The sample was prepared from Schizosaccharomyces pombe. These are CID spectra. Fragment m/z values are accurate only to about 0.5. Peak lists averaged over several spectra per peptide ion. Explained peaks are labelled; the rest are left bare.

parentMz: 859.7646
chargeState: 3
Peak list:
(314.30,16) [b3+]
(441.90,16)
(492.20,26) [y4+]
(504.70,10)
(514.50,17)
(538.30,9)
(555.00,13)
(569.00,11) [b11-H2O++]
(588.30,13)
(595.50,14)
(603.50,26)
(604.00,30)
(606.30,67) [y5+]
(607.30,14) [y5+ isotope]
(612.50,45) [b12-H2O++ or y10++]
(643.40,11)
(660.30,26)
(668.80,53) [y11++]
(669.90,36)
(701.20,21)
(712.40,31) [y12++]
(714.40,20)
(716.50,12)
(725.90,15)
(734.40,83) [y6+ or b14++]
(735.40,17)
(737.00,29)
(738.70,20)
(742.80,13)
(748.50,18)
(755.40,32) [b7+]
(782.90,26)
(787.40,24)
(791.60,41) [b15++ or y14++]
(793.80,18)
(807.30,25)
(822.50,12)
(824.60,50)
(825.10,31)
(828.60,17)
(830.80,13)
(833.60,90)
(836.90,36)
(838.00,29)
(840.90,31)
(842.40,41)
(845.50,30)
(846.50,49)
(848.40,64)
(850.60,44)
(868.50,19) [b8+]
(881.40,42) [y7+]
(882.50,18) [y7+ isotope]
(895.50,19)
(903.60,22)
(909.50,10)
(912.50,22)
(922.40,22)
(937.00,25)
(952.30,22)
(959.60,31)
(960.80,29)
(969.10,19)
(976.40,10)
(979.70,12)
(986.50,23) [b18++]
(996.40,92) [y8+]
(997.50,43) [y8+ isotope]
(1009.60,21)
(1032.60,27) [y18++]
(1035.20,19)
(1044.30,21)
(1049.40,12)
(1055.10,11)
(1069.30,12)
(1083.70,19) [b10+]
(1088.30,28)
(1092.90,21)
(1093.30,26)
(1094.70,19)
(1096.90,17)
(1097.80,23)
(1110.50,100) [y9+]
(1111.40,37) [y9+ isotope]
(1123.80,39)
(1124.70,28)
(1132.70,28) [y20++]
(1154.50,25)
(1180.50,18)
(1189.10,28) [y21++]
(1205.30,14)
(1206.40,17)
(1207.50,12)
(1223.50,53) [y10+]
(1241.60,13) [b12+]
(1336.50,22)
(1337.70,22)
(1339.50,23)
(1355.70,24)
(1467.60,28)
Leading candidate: SLIAEQLLQSASLLNDFQNDSDR (prob. 99%)
Share of listed intensity explained: 35%
Bond coverage: 14 of 22
From protein: Uncharacterized protein P8B7.02 (SPBP8B7.02, O94252)
Protein positions: 165-187
Order not shown by the fragments: S1-L2, A4-E5, Q6-L7, Q9-S10, F17-Q18, D20-R23